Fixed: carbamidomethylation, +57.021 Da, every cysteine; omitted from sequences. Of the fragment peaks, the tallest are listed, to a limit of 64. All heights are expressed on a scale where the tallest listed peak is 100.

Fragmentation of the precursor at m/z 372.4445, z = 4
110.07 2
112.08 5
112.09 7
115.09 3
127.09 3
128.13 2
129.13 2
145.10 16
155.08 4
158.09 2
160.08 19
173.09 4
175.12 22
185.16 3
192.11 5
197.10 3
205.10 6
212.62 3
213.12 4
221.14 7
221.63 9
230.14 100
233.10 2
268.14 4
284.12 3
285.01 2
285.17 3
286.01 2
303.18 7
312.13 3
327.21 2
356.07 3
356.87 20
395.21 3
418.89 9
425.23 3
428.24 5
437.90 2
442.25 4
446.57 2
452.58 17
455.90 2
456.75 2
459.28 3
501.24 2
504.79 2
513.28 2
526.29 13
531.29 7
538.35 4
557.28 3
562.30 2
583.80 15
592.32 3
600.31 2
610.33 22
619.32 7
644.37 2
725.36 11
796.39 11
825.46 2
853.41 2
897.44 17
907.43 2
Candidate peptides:
- MTADGRLPADQRR (confidence 99%)
Modifications: none
Formula: C59H103N23O20S
Calculated monoisotopic mass: 1485.7470 Da
Error: +1.2 ppm
Matched intensity: 61%
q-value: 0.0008
Protein match: Mitochondrial 2-oxoglutarate/malate carrier protein (Slc25a11, Q9CR62)
Precursor neutral mass: 1485.749 Da
Residues whose order the peaks leave open: G5-R6, L7-A9, Q11-R12
Fragment matches: y1 (175.12) | y3 (459.28) | y3(2+) (230.14) | y4(3+) (192.11) | y7(2+) (428.24) | y9(3+) (356.87) | y10(2+) (592.32) | y10(3+) (395.21) | y11(3+) (418.89) | y12(3+) (452.58) | b2 (233.10) | y1-17 (158.09) | y3-17 (442.25) | y3-17(2+) (221.63) | y4-17 (557.28) | y9-17(2+) (526.29) | y10-17(2+) (583.80) | y11-17(2+) (619.32) | a2 (205.10) | int TA-28 (145.10) | int TA-18 (155.08) | int TA (173.09) | int PAD (284.12) | int QR (285.17) | int GRL (327.21) | immonium R-17 (112.09)

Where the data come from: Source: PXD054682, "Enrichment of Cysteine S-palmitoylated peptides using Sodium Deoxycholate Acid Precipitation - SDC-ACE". Species in the dataset: Acyrthosiphon pisum and Mus musculus. Recorded for this sample: material: tissue membrane protein fraction (pooled TMT mix of six tissues); tmt channels: kidney, heart, brain, liver, brown adipose tissue, white adipose tissue (2 replicates each), tissue mixture; extract: SDC-ACE enriched de-palmitoylated peptides; method: TMTpro labelling, high pH RP fractionation, Orbitrap Exploris 480, HCD; fraction: high pH fraction 03. Protein cleavage by trypsin. For these spectra the fragmentation method was HCD.